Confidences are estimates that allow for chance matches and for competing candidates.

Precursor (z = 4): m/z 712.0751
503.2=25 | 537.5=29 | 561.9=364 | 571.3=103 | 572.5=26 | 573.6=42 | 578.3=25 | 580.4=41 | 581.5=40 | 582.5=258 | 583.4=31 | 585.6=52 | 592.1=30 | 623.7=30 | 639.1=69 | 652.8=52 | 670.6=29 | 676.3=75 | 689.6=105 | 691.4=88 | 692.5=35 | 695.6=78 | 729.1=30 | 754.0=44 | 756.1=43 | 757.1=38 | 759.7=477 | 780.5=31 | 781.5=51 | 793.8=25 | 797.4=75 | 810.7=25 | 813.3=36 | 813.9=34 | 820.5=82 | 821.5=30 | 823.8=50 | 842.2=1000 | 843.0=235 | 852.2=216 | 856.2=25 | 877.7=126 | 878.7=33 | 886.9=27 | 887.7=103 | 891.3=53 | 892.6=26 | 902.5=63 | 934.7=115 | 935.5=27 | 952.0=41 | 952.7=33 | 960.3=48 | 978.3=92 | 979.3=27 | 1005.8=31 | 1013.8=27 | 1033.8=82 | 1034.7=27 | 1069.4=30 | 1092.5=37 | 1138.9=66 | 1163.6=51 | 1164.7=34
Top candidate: LGDEYLEASNAPEEERDFAEYELR
Confidence: 99%
PTMs: none
Molecular formula: C123H181N31O47
Calculated monoisotopic mass: 2844.2726 Da
Precursor mass error: -0.5 ppm
Explained intensity: 55%
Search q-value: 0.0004
Order not shown by the fragments: L1-Y5, P12-E14, E15-F18, A19-E20, Y21-R24
Explained peaks: 580.4 is y4, 780.5 is y6, 842.2 is y13(2+), 561.9 is y13(3+), 877.7 is y14(2+), 934.7 is y15(2+), 978.3 is y16(2+), 578.3 is b5, 691.4 is b6, 820.5 is b7, 1092.5 is b10, 1163.6 is b11, 582.5 is b11(2+), 759.7 is b14(2+), 1033.8 is b18(2+), 821.5 is b7 isotope, 1164.7 is b11 isotope

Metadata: The sample: run type: fraction series; organism: Methanosaeta and Candidatus Velamenicoccus archaeovorus (enrichment culture); material: cells; medium: methanogenic medium with limonene as carbon source; fraction: gel slice 10. Enzyme: trypsin. Measured on LTQ Orbitrap Velos (CID). Fragment masses are of low resolution, good to about 0.5 m/z.